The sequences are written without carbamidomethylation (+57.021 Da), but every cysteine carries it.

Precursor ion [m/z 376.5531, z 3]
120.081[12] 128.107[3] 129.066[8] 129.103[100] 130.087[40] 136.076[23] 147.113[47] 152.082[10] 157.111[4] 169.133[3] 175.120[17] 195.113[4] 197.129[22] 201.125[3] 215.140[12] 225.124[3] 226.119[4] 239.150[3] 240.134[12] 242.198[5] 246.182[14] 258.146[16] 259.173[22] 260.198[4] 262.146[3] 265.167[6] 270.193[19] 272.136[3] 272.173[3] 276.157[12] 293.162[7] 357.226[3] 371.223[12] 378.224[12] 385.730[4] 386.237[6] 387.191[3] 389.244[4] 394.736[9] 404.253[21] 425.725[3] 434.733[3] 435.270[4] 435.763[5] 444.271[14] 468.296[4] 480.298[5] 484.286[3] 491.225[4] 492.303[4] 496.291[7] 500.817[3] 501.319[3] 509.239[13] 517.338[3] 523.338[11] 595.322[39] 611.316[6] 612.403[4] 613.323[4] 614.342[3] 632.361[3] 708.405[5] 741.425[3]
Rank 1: RLPEDKELK (99%)
Formula: C49H86N14O16; Theoretical neutral mass: 1126.6346 Da; Intensity explained: 44%; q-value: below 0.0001; Source protein: 3-hydroxyisobutyryl-CoA hydrolase, mitochondrial (A0A8R2QV38); Organism: Bombyx mori; Neutral mass: 1126.637 Da
Annotated peaks: 129.103 y1-H2O, 147.113 y1, 130.087 y1-NH3, 259.173 y4++, 270.193 b2, 175.120 b3-H2O++, 240.134 b4-NH3++, 496.291 b4, 611.316 b5, 242.198 a2, 260.198 y2, 389.244 y3, 468.296 a4, 425.725 b7-H2O++, 632.361 y5, 517.338 y4, 434.733 b7++

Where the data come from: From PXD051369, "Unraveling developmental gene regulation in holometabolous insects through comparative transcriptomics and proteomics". The sample material stems from Bombyx mori. Conditions of this sample: material: whole animal; time: pupa, day 3 post-pupation; stage: pupa. The digestion used trypsin. These are HCD spectra acquired on Orbitrap Exploris 480.